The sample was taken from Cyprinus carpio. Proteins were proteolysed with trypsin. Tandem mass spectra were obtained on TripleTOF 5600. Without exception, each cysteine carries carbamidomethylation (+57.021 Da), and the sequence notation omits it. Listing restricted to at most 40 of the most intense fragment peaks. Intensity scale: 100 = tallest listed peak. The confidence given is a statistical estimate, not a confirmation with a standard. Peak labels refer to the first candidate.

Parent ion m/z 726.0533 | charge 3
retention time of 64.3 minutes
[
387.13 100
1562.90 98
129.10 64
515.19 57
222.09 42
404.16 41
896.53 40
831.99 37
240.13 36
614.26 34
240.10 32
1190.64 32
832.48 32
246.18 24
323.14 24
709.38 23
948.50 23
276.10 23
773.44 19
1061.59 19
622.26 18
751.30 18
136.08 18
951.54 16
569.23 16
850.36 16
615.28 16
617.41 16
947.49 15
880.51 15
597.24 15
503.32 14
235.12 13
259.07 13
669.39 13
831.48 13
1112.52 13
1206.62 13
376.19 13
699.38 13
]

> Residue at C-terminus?
K, lysine.

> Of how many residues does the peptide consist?
Residue count: 18.

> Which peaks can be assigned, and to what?
- y1-H2O, 129.10
- immonium Y, 136.08
- b2-H2O, 222.09
- b2, 240.10
- y2, 246.18
- int(QM[+15.9949]), 276.10
- b3, 387.13
- int(QM[+15.9949]Q), 404.16
- y4, 503.32
- b4, 515.19
- b5-NH3, 597.24
- b5, 614.26
- y13-NH3(2+), 773.44
- y14(2+), 831.48
- y7, 880.51
- y8, 951.54
- b9, 1112.52
- y13, 1562.90

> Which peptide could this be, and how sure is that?
[-17.0265]-QQM[+15.9949]QVLNDRLATYLEKVK (confident)

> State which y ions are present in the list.
y2, y4, y7, y8, y13 and y14.

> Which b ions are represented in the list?
b2, b3, b4, b5 and b9.

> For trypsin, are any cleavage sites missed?
Yes; the enzyme missed 2, after R9 and K16.

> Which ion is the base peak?
The peak at m/z 387.13 comes from b3, that is, the first 3 residues (QQM), charge 1+.